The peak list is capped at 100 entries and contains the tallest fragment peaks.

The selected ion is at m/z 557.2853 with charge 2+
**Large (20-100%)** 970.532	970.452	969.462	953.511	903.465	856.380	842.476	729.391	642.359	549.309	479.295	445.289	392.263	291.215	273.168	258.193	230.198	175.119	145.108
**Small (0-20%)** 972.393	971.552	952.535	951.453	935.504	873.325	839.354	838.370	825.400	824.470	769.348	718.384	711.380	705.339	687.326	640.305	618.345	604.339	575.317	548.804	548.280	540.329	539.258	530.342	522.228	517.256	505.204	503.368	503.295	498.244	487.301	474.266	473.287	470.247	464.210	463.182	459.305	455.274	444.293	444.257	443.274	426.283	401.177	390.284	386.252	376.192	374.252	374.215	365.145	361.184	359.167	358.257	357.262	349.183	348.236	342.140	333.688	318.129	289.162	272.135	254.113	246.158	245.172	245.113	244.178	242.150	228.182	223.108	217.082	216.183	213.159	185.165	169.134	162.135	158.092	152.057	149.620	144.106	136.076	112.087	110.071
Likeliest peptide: (itraq4)-LSETYSNR 0.99
Modifications: an iTRAQ 4-plex tag on the N-terminus
Molecular formula: C44[13C]3H76N13[15N]O17
Error: -2.1 ppm
Explained intensity: 26%
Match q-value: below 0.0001
Protein's organism: Mus musculus
Measured neutral mass: 1112.556 Da
Stretches of unproven order: none
Fragment ions:
m/z 112.087: imm. R-NH3
m/z 136.076: imm. Y
m/z 145.108: cleaved tag
m/z 158.092: y1-NH3+
m/z 175.119: y1+
m/z 230.198: a1+
m/z 258.193: b1+
m/z 272.135: y2-NH3+
m/z 289.162: y2+
m/z 359.167: y3-NH3+
m/z 376.192: y3+
m/z 474.266: b3+
m/z 522.228: y4-NH3+
m/z 539.258: y4+
m/z 548.280: precursor-H2O++
m/z 575.317: b4+
m/z 640.305: y5+
m/z 769.348: y6+
m/z 838.370: y7-H2O+
m/z 839.354: y7-NH3+
m/z 856.380: y7+

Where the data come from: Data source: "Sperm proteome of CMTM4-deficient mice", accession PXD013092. The sample was obtained from Mus musculus. Recorded for this sample: material: sperm; itraq mix: Cmtm4 knockout and wild type. The proteins had been digested by trypsin. Spectra from Q Exactive.